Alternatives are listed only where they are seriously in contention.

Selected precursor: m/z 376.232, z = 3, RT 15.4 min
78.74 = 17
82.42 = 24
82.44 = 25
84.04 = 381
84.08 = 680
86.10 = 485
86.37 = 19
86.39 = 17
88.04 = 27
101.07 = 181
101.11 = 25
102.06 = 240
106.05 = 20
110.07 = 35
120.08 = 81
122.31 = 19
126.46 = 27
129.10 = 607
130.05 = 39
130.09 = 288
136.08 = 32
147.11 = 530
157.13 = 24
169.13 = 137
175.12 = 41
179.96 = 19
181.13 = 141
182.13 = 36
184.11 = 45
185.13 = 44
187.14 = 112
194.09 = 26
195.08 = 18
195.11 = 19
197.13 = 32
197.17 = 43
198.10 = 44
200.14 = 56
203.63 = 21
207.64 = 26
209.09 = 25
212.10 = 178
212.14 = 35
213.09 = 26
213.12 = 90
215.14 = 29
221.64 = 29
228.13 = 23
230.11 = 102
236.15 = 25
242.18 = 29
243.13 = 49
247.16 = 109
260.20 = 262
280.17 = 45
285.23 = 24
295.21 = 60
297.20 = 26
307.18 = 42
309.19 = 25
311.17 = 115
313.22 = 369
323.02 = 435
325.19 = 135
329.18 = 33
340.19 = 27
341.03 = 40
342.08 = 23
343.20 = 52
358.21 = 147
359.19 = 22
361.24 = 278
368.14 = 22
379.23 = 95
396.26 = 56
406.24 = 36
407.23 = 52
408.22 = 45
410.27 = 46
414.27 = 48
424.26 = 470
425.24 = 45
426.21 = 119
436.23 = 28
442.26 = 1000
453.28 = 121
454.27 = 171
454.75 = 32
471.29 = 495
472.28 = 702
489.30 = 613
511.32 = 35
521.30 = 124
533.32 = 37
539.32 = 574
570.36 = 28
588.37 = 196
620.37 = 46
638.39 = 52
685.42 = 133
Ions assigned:
- 147.11: y1
- 260.20: y2
- 361.24: y3
- 489.30: y4
- 588.37: y5
- 685.42: y6
- 200.14: b2
- 313.22: b3
- 442.26: b4
- 221.64: b4(2+)
- 539.32: b5
- 638.39: b6
- 129.10: y1-18
- 130.09: y1-17
- 242.18: y2-18
- 471.29: y4-18
- 472.28: y4-17
- 236.15: y4-18(2+)
- 570.36: y5-18
- 182.13: b2-18
- 295.21: b3-18
- 424.26: b4-18
- 425.24: b4-17
- 213.12: b4-17(2+)
- 521.30: b5-18
- 620.37: b6-18
- 101.11: a1
- 285.23: a3
- 414.27: a4
- 511.32: a5
- 157.13: internal AI-28
- 169.13: internal PV-28
- 185.13: internal AI
- 187.14: internal TL-28
- 197.13: internal PV
- 212.10: internal QT-18
- 215.14: internal TL
- 228.13: internal VQ
- 230.11: internal QT
- 243.13: internal IE
- 311.17: internal VQT-18
- 325.19: internal PVQ
- 329.18: internal VQT
- 340.19: internal IEP
- 343.20: internal QTL
- 84.04: E-18 immonium
- 84.08: K-17 immonium
- 86.10: L/I immonium
- 101.07: Q immonium
- 102.06: E immonium
Plausible peptides: {"KAIEPVQTLK": 0.99}
Modifications: none | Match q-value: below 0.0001 | From protein: beta-galactosidase (SMACR_06980, A0A8S8ZLJ7) | Location: 598-607

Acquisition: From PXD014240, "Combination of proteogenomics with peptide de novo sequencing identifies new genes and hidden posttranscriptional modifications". The sample comes from Sordaria macrospora. Sample conditions: strain: R19027 (wild type); genotype: wild type; genome: PRJNA391581; material: mycelium; time: 7 days; medium: BMM liquid medium; method: trypsin digestion, pH 8. Digested with trypsin.